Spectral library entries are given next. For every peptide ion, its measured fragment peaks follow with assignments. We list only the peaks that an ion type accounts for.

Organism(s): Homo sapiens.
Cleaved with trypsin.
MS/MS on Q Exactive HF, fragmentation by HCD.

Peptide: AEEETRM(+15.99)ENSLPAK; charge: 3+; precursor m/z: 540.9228
102.055 31 E immonium
129.102 22 y1-H2O
130.086 12 y1-NH3
141.102 5 int(PA-CO)
147.113 28 y1
169.097 10 int(PA)
173.092 100 a2
201.087 65 b2
218.150 10 y2
297.192 5 y3-H2O
315.203 81 y3
428.288 4 y4
515.319 4 y5
549.797 6 y10-CH4SO++
581.797 20 y10++
614.319 10 y11-CH4SO++
646.319 14 y11++
678.842 40 y12-CH4SO++
701.833 7 y12-H2O++
702.332 9 y12-NH3++
710.841 43 y12++
743.362 9 y13-CH4SO++
766.352 4 y13-H2O++
775.360 9 y13++
Confidence: 99%

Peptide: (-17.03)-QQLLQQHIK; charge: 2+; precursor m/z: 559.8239
101.071 14 Q immonium
110.072 21 H immonium
129.103 57 y1-H2O
130.087 37 y1-NH3
147.113 56 y1
212.103 15 a2
240.098 70 b2
260.197 27 y2
325.188 51 a3
353.181 100 b3
383.733 17 y6++
397.256 28 y3
466.264 21 b4
507.302 12 y4-H2O
508.291 17 y4-NH3
525.317 20 y4
550.818 27 prec-H2O++
636.346 47 y5-NH3
653.373 44 y5
766.466 35 y6
859.435 12 b7
879.538 11 y7
Confidence: 90%

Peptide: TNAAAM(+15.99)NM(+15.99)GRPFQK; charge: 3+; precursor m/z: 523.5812
101.072 10 Q immonium
129.102 52 y1-H2O
130.087 29 y1-NH3
147.113 33 y1
198.087 13 b2-H2O
199.072 20 b2-NH3
216.098 100 b2
257.161 9 y2-H2O
258.143 10 y2-NH3
269.125 18 b3-H2O
270.109 22 b3-NH3
275.171 12 y2
287.136 23 b3
341.146 13 b4-NH3
497.253 22 y8++
519.293 30 y4
570.769 25 y9++
574.290 57 y10-CH4SO++
606.288 31 y10++
606.791 36 y10++ M+1
645.326 45 y12-CH4SO++
677.325 21 y12++
732.410 18 y6
993.487 12 y8
Confidence: 99%